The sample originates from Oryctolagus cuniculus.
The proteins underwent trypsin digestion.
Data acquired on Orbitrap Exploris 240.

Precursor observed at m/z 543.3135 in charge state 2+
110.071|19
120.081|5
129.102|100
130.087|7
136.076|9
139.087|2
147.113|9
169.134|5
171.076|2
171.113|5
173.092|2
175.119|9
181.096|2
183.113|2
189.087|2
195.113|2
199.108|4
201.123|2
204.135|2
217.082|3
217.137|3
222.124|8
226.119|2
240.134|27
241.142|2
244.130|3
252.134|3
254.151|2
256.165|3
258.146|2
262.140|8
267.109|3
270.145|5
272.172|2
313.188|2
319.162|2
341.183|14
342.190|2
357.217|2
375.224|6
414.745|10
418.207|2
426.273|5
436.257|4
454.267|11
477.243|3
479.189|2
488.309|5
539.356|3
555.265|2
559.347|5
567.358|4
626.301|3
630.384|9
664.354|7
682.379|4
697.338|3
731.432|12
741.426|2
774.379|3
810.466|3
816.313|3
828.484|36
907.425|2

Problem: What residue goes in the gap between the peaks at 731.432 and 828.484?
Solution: Taking the difference yields 97.052, in agreement with proline (P), residue mass 97.053.

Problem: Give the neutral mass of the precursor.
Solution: 1084.612 Da, found by subtracting 1.00728 from the m/z and multiplying the difference by 2.

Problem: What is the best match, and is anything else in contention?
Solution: {"EKPTAALLDK": 0.99}

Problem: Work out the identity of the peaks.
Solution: 129.102 (y1-H2O), 828.484 (y8), 240.134 (b2-H2O), 341.183 (internal-PTAA), 731.432 (y7), 454.267 (internal-PTAAL), 414.745 (y8^2), 147.113 (y1), 630.384 (y6), 262.140 (y2), 130.087 (y1-NH3), 375.224 (y3), 488.309 (y4), 270.145 (internal-PTA), 559.347 (y5), 252.134 (internal-PTA-H2O), 244.130 (y2-H2O), 256.165 (internal-AAL), 810.466 (y8-H2O), 357.217 (y3-H2O), 258.146 (b2)
Another precursor seems to contribute: HEAFESDLAAHQDR, charge 3, m/z 542.58; its peaks: 175.119 (y1), 267.109 (b2), 418.207 (y3), 555.265 (y4), 626.301 (y5), 697.338 (y6), 816.313 (b7)